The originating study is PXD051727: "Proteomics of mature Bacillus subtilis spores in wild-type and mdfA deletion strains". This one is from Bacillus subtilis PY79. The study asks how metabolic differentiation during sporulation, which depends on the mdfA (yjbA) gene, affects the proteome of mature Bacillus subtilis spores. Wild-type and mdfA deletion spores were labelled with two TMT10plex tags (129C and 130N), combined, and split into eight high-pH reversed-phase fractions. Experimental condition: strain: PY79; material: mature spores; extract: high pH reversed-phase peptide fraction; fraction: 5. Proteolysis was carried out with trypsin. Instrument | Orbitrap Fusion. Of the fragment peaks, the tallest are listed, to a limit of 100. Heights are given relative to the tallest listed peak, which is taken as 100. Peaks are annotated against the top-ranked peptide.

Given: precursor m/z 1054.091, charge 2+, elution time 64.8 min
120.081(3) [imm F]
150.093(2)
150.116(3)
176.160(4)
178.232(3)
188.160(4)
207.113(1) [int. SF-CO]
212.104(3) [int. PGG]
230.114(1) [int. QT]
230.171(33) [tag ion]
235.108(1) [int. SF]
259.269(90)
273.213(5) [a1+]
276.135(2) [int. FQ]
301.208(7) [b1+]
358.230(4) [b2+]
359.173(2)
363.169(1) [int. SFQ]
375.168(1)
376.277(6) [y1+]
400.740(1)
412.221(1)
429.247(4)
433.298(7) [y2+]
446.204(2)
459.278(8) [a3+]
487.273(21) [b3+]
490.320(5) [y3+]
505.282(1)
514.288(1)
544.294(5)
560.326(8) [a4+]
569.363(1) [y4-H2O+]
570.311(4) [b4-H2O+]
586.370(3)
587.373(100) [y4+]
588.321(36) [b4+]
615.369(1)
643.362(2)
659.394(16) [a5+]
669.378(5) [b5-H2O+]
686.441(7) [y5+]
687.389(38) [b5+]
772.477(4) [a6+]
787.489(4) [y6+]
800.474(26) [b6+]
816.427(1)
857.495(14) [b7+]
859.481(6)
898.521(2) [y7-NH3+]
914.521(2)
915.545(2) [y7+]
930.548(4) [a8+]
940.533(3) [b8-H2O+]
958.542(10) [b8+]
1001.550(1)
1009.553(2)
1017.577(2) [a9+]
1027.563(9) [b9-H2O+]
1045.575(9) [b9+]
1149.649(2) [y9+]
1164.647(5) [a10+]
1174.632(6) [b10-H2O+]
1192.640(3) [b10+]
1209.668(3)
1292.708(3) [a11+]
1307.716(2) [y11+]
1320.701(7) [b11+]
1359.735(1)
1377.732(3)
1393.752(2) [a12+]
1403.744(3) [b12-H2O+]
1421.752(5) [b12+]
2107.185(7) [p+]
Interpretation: (tmt)-AGETVLGTSFQTVPGGK(tmt)
Est. probability: 99%
Mods: a TMT 6/10/11-plex tag on the N-terminus and a TMT 6/10/11-plex tag on K17; Chemical formula: C88[13C]8H157N21[15N]2O29; Calculated monoisotopic mass: 2106.1727 Da; Cleavages seen: 16 of 16; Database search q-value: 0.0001; Source protein: Ribokinase (rbsK, P36945); Position in protein: 24-40; Organism: Bacillus subtilis; Measured neutral mass: 2106.167 Da; Order not shown by the fragments: none